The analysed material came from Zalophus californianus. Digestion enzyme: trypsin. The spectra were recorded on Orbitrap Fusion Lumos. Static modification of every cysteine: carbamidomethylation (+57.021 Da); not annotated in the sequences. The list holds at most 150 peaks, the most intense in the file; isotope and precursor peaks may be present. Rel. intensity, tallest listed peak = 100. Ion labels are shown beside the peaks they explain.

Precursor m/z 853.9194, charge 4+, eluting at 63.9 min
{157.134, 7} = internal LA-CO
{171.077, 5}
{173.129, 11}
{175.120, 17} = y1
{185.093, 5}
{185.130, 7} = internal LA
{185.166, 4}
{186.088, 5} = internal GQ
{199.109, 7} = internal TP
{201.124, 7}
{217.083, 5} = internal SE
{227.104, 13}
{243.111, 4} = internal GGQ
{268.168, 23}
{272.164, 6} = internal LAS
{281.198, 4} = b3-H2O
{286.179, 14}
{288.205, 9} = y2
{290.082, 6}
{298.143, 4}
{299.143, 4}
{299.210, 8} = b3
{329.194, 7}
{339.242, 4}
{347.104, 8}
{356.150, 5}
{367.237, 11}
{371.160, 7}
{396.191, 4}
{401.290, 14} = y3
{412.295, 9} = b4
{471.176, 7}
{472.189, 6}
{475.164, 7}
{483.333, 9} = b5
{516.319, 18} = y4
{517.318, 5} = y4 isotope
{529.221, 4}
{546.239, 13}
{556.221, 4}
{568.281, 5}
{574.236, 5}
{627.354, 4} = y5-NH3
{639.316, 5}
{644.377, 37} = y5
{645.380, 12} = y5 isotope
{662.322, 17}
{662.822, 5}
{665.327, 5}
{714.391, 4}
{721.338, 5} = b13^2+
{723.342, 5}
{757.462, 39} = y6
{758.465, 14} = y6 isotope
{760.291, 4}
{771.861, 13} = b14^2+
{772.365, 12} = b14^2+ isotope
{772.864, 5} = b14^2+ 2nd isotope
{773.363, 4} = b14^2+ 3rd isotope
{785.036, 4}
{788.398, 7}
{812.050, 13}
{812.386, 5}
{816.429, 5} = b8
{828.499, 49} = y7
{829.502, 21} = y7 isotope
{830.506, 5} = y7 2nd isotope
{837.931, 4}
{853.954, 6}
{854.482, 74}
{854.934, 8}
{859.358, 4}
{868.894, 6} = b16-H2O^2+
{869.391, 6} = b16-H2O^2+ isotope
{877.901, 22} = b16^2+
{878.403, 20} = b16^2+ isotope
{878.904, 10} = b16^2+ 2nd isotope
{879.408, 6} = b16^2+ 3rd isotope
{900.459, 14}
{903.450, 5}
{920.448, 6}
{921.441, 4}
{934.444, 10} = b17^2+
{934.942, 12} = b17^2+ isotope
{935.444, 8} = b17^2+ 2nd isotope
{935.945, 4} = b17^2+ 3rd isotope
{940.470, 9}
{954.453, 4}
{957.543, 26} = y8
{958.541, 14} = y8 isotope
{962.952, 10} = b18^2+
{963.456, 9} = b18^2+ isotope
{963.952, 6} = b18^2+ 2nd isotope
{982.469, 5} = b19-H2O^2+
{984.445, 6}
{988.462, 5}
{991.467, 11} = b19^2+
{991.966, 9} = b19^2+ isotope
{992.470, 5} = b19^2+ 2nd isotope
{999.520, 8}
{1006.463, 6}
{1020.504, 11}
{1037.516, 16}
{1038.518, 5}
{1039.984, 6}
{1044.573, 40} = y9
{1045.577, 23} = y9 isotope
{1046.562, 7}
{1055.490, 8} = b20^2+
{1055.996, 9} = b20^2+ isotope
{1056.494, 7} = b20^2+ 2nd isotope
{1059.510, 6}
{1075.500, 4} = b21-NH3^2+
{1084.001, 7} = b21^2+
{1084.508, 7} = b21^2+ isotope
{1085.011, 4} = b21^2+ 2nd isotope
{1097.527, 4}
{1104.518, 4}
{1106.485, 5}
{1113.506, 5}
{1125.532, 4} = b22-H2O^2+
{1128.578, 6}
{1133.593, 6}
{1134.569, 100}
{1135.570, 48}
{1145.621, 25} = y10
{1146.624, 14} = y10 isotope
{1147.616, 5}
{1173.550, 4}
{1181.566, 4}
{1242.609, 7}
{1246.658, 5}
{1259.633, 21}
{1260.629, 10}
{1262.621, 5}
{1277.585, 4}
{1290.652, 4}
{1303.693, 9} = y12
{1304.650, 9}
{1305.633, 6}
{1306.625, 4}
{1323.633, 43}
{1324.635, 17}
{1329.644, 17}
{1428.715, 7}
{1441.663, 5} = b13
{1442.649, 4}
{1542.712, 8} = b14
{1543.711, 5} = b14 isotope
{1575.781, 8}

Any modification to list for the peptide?
No modification to report.

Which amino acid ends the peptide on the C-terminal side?
The residue is arginine (R).

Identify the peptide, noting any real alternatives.
KAVLASMDNENMHTPDIGGQGTTSEAIQDIIR
Estimated probability: 99%

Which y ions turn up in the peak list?
y1, y2, y3, y4, y5, y6, y7, y8, y9, y10 and y12.

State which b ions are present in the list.
b3, b4, b5, b8, b13, b14, b16, b17, b18, b19, b20 and b21.